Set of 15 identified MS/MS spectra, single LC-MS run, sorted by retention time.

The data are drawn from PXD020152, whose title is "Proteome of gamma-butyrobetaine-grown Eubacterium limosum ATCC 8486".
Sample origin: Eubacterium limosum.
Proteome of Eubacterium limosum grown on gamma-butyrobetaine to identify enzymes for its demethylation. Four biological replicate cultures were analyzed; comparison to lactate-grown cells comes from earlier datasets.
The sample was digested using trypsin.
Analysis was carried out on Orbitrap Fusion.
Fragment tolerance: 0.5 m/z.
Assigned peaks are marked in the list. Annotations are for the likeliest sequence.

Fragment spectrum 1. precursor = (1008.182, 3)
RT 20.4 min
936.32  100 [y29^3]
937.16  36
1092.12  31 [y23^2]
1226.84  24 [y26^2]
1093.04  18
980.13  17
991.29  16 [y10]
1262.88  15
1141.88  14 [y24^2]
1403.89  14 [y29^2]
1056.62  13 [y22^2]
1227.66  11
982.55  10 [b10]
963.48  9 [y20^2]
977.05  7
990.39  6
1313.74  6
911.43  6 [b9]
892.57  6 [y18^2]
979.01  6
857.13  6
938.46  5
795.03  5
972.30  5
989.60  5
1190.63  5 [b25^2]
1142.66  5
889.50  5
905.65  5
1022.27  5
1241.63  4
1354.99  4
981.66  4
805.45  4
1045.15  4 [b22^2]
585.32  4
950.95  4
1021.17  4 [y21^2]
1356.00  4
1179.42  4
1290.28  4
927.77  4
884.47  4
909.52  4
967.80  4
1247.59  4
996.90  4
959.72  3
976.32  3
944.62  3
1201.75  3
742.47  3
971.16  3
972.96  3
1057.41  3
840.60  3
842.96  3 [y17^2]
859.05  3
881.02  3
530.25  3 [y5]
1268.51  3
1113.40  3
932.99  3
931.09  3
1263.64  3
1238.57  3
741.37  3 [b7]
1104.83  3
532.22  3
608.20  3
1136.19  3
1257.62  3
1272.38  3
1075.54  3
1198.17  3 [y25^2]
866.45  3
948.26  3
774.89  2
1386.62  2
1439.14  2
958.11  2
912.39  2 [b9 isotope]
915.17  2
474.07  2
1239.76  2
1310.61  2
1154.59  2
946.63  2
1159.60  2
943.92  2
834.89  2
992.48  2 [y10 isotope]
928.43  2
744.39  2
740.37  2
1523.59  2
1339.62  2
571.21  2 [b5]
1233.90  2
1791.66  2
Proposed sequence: TDPWAGLVAADAAVSAEGHVIGGYAISPQAK [near certain]
PTMs: none
Taxon: Eubacterium limosum

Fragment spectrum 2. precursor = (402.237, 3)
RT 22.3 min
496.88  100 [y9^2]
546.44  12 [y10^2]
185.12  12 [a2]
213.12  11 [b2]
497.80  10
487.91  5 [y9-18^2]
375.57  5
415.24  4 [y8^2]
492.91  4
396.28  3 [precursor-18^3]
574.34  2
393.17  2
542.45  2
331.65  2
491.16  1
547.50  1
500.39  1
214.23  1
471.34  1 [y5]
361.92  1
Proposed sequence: IVYTEKPGGLK [very likely]
PTMs: none

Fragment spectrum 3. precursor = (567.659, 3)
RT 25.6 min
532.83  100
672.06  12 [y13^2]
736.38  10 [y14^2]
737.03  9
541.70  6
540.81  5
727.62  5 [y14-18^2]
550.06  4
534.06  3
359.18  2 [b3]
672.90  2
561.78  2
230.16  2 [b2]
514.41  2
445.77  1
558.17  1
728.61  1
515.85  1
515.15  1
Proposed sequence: TKEPIEIAASKAPAFK [very likely]
PTMs: none
Taxon: Eubacterium limosum

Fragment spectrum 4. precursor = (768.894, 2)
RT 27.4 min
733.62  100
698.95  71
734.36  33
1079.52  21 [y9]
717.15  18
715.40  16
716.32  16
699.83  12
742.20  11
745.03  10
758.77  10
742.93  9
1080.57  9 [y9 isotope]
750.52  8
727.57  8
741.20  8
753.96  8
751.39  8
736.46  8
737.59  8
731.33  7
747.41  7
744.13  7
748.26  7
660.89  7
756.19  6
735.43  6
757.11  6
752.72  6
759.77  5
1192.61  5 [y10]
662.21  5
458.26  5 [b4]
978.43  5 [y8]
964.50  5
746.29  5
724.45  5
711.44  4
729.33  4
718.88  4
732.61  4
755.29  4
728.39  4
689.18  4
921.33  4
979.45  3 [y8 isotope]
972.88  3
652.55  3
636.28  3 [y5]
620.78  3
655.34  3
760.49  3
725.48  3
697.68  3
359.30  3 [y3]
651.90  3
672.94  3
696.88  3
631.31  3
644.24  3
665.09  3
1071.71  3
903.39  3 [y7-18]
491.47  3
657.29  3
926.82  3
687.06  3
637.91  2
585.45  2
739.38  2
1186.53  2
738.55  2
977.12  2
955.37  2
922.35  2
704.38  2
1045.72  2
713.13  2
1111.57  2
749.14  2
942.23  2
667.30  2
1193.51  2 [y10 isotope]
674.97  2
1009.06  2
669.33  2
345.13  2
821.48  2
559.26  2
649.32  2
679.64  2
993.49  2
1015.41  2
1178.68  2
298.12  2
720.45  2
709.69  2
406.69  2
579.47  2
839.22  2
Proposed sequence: TDKITGWVNYPSR [very likely]
PTMs: none

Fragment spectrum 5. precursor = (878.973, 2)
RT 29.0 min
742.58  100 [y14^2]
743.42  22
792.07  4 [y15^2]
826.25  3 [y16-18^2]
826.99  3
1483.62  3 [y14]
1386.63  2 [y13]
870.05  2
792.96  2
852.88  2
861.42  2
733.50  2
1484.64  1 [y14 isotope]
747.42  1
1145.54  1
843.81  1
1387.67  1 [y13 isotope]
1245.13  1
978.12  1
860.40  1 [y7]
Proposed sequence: SSVPPGSSVVIEETIQK [very likely]
PTMs: none

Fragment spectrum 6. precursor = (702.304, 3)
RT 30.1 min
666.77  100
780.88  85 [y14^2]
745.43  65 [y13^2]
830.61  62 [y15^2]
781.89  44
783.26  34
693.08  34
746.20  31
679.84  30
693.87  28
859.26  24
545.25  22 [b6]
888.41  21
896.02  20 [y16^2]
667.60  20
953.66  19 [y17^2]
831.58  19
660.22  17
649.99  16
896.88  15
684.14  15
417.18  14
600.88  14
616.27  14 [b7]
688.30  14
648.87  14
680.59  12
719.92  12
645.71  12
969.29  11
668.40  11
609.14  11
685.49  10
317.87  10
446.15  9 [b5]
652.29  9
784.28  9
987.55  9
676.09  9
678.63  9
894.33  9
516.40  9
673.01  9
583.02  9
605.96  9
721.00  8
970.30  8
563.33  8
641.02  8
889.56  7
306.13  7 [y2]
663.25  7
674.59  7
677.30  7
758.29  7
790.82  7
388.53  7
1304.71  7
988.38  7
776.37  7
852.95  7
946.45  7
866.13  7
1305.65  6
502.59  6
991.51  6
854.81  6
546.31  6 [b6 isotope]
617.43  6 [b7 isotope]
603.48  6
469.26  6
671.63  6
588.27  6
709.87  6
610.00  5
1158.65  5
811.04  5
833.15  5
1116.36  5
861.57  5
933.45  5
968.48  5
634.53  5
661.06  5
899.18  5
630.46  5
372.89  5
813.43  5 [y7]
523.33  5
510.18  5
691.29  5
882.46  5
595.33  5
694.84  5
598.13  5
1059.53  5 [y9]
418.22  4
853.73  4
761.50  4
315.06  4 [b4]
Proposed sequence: AGADMVAPSDMMDGHIEAMR [near certain]
PTMs: none

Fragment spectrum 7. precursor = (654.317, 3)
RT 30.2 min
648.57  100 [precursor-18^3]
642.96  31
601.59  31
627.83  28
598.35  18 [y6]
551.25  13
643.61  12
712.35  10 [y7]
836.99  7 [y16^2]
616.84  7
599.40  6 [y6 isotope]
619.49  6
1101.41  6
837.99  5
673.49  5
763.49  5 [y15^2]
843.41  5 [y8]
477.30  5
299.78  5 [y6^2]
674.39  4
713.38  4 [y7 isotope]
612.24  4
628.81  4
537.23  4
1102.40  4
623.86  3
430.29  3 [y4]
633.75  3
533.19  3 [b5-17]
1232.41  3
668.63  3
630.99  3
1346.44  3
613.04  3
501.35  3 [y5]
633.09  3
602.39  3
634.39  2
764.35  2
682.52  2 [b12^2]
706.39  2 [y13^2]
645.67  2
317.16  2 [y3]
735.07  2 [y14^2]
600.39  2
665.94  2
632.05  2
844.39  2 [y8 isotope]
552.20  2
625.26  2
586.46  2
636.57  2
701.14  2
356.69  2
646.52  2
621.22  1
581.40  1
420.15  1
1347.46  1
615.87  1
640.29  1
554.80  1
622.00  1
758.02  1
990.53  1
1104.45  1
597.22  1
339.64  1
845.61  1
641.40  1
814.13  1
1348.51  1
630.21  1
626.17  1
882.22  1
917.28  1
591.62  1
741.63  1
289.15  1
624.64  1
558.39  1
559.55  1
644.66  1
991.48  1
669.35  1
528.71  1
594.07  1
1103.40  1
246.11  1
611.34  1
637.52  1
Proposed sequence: QC[Carbamidomethyl]FGGLGHNFMNPALAAR [near certain]
PTMs: carbamidomethylation on C2
Taxon: Eubacterium limosum

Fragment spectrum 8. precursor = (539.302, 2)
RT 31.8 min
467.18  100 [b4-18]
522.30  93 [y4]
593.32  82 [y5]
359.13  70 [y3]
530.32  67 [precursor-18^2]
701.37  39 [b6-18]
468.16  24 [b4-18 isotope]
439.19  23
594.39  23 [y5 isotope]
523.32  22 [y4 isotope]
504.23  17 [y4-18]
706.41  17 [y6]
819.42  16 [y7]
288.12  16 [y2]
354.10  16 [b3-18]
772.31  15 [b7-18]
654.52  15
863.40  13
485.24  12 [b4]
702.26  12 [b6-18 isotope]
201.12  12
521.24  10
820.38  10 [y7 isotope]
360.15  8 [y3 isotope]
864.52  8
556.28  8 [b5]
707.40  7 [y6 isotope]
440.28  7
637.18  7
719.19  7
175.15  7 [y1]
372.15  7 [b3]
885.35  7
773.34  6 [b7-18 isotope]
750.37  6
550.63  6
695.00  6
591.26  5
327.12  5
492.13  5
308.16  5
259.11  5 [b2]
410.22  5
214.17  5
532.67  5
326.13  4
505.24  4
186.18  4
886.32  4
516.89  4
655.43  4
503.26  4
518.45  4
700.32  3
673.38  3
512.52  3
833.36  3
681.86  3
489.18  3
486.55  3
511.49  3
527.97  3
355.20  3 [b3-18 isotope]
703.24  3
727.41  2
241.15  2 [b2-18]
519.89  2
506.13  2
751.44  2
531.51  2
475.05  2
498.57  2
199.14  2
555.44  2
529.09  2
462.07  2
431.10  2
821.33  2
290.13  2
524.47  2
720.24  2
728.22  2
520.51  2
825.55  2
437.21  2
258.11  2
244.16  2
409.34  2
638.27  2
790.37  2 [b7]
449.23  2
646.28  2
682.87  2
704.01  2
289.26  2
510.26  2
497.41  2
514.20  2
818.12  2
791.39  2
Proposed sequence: EELLAYALR [near certain]
PTMs: none

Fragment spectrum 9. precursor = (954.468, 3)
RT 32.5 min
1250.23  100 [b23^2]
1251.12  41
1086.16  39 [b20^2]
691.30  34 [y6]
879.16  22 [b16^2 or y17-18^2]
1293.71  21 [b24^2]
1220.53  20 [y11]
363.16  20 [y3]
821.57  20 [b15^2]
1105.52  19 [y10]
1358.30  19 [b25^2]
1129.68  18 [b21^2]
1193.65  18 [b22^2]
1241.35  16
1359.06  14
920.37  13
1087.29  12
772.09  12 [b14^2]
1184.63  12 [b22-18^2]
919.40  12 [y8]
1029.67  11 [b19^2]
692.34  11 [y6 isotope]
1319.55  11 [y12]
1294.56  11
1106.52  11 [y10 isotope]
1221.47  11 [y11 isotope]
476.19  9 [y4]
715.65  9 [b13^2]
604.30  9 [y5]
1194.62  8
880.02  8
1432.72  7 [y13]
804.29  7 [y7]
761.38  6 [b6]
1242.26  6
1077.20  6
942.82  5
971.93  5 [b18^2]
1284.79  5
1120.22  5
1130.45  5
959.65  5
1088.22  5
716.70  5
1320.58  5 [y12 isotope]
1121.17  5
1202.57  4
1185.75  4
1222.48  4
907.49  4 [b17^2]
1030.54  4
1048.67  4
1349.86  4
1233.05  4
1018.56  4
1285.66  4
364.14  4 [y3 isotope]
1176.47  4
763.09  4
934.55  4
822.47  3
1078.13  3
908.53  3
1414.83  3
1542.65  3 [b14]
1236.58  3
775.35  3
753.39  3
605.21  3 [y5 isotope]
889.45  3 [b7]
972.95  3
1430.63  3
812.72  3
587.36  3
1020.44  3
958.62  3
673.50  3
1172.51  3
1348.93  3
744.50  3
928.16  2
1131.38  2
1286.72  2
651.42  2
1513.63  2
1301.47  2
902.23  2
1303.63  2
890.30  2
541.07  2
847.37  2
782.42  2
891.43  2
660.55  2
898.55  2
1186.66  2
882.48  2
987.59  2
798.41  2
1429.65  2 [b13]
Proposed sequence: C[Carbamidomethyl]MNLLEKPTEGGVLVDGEDISQISEK [near certain]
PTMs: carbamidomethylation on C1
Taxon: Eubacterium limosum

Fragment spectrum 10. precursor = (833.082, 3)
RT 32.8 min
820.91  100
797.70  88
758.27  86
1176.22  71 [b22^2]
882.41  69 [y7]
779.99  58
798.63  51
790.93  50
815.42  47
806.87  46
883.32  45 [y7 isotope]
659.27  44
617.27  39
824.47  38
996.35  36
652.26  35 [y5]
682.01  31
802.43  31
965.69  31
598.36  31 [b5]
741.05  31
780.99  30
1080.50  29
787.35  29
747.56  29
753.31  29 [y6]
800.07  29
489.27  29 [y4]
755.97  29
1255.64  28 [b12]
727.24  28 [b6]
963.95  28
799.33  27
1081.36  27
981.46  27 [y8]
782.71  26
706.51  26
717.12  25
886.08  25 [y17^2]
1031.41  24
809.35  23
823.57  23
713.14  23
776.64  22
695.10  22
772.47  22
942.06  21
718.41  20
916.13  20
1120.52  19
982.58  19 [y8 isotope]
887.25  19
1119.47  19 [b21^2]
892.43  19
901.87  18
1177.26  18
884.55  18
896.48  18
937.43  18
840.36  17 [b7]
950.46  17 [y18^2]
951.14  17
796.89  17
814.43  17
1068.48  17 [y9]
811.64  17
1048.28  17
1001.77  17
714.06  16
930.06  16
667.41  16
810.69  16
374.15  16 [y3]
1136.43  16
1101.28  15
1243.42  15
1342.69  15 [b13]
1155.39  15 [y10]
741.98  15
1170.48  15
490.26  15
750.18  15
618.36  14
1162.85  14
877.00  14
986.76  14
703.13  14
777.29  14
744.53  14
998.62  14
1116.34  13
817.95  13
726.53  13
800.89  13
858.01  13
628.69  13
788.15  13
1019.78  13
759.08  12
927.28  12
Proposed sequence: LNQEIEISTGGISSSVETYDNIK [near certain]
PTMs: none

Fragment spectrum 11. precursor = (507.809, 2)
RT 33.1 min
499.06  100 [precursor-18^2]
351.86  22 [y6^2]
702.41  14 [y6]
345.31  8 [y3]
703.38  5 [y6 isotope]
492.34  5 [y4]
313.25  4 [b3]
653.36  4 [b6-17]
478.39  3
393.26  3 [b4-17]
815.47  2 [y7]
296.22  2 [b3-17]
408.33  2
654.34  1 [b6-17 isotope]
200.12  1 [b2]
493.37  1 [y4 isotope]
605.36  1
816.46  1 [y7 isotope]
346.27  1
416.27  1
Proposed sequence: QALPLFGLR [near certain]
PTMs: none

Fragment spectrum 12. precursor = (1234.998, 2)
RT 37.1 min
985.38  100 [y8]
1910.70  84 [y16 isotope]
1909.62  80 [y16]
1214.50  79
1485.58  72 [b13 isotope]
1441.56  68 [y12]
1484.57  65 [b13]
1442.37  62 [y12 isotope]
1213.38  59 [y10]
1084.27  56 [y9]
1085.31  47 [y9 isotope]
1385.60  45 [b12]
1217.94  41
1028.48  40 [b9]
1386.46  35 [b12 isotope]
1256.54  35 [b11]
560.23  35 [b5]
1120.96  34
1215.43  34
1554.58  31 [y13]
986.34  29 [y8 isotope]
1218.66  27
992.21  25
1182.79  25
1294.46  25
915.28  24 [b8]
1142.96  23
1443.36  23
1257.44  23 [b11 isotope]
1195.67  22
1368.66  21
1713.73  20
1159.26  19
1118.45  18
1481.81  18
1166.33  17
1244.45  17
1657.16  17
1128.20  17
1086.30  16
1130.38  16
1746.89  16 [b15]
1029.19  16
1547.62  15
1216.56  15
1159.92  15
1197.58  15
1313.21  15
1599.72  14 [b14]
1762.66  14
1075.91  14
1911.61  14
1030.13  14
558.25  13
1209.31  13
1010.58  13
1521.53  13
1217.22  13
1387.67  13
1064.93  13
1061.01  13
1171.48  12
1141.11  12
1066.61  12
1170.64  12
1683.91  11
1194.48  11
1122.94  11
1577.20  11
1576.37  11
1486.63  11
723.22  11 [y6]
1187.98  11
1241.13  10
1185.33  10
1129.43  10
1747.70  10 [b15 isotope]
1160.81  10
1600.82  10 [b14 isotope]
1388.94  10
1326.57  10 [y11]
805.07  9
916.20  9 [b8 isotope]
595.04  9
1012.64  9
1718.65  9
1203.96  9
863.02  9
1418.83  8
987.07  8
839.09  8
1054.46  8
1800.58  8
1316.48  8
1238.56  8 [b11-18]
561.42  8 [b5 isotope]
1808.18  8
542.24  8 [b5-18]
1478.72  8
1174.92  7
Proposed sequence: AEETEPEEIDLEVDFEDDSEE [near certain]
PTMs: none
Taxon: Eubacterium limosum

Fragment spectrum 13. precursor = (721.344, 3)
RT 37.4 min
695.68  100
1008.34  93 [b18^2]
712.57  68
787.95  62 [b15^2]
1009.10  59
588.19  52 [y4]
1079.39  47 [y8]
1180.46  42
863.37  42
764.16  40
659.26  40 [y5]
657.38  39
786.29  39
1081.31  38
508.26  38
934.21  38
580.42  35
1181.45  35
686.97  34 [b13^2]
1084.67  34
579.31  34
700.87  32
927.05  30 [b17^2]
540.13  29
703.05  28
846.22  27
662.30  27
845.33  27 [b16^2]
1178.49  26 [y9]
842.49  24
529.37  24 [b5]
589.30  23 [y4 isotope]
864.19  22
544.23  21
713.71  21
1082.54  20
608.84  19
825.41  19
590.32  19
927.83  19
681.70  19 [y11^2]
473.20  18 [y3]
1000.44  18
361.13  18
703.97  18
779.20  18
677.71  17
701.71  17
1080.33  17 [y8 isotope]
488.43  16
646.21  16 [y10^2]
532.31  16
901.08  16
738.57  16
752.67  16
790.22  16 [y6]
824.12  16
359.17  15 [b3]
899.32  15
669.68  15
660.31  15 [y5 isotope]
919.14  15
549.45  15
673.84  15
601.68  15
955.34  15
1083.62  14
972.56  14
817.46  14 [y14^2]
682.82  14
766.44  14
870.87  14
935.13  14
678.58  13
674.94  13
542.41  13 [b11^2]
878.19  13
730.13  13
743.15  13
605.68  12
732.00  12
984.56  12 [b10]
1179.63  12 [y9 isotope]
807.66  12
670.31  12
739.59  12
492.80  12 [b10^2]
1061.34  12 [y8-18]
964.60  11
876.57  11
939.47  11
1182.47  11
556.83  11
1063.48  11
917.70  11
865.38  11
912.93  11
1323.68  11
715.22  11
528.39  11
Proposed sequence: DKDAVLASALVC[Carbamidomethyl]EMADYYK [near certain]
PTMs: carbamidomethylation on C12

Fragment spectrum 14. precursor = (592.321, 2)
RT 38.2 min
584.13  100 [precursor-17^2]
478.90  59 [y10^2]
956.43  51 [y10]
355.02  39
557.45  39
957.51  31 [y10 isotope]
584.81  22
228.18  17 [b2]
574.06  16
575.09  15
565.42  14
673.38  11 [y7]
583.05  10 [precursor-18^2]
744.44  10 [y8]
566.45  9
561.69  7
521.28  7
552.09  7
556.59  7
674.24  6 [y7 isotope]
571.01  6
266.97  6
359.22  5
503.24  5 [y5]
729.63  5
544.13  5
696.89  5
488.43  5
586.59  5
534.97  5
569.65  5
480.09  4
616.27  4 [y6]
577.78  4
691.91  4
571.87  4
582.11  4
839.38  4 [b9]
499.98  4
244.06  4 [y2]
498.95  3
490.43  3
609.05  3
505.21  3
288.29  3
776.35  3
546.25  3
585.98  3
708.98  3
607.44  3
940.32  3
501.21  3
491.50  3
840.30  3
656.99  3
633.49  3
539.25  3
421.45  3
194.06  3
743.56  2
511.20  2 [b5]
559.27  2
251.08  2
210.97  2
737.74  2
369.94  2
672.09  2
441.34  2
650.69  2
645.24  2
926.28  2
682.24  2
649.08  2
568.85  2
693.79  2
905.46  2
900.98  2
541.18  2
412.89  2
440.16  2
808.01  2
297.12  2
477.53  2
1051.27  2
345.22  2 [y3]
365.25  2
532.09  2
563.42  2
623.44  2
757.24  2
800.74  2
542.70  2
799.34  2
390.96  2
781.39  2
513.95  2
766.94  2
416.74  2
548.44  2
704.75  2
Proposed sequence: LNPDAGLSATPK [near certain]
PTMs: none

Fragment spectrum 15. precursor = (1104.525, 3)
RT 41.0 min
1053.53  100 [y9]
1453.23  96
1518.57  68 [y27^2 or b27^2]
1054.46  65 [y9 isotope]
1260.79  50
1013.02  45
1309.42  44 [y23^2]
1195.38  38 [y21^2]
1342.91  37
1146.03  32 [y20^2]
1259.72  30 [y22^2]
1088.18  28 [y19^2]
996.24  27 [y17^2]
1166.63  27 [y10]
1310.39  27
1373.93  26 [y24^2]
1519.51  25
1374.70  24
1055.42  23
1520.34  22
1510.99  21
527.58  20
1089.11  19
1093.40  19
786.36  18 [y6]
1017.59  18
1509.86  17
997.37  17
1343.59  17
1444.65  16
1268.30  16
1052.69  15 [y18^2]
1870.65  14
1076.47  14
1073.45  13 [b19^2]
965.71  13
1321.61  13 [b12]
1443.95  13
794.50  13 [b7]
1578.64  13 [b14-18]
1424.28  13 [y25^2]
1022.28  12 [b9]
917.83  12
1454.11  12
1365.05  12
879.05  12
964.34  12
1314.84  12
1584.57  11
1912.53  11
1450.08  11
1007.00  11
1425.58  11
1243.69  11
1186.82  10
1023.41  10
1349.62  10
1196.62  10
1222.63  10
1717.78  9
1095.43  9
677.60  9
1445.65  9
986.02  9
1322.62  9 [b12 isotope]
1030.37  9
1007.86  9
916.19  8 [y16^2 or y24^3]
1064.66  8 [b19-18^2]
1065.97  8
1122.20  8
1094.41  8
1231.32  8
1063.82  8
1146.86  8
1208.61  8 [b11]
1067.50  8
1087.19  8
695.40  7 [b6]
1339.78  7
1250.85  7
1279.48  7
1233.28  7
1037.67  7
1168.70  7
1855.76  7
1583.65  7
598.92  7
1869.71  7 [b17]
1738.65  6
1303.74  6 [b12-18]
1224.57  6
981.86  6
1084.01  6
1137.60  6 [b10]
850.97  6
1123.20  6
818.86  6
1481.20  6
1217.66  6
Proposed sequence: YLMGTEVEVDAIC[Carbamidomethyl]DGTDYLIPGIMEHIEK [near certain]
PTMs: carbamidomethylation on C13
Taxon: Eubacterium limosum